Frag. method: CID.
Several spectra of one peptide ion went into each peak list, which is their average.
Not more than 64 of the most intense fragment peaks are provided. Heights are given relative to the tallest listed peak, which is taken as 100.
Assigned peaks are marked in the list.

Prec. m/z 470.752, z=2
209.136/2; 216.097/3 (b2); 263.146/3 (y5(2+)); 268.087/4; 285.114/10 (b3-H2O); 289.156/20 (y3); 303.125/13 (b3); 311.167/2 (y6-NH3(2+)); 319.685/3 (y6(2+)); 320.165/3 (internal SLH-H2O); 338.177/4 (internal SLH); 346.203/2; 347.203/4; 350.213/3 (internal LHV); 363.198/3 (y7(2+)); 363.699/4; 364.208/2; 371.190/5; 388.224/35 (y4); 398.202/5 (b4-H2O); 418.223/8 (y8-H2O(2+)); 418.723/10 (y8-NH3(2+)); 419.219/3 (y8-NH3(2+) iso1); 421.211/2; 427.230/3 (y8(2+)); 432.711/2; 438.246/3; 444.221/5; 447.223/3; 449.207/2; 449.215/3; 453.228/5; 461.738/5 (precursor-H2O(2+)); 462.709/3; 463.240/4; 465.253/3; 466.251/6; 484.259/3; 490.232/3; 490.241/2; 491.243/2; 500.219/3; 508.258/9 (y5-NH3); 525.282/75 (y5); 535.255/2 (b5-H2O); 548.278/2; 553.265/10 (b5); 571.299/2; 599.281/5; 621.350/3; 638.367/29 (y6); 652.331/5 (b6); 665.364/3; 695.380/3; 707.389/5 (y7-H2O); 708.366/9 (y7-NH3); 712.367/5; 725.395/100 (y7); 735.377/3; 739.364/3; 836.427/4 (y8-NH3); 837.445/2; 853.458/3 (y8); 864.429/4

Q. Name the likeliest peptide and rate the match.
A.
#1 SQSLHVGGR [0.99]

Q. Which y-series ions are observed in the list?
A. y3, y4, y5, y6, y7 and y8.

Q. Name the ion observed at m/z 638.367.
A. Ion y6 is the peak at m/z 638.367: the last 6 residues (LHVGGR), charge 1+.